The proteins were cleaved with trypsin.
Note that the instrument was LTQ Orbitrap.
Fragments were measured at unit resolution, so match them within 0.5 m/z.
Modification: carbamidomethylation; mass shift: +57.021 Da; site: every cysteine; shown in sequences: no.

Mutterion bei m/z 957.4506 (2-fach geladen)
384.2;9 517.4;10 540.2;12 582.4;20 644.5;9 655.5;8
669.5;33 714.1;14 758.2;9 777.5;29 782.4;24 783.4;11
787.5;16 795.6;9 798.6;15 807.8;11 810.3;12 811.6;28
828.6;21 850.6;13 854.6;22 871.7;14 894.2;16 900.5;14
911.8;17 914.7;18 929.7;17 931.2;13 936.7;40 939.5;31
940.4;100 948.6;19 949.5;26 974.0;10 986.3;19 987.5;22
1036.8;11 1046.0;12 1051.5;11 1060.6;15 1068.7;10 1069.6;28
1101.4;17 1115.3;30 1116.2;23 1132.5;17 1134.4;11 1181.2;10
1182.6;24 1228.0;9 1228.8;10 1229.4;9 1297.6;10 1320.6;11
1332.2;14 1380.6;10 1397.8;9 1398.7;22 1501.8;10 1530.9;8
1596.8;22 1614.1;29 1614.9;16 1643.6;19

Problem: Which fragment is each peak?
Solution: 582.4 y4+; 669.5 y5+ +S; 782.4 y6+ +I; 911.8 y7+ +E; 1069.6 y9+ +GT; 1182.6 y10+ +L; 1397.8 y12+ +NT; 1614.1 y14+ +TD; 807.8 y14++; 517.4 b4+; 1132.5 b10+; 384.2 b3-H2O+; 828.6 b7-NH3+; 1228.8 b11-NH3+; 1501.8 b13-NH3+; 948.6 parent-H2O++; 783.4 y6+ isotope; 1614.9 y14+ isotope

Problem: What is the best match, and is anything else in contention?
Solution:
1) WNTDNTLGTEISWENK[Label:13C(6)], 0.99

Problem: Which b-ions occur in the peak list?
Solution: b4 and b10.

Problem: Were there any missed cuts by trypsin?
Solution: Zero.

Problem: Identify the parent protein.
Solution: Non-selective voltage-gated ion channel VDAC3 (Vdac3, Q60931), residues 75 to 90.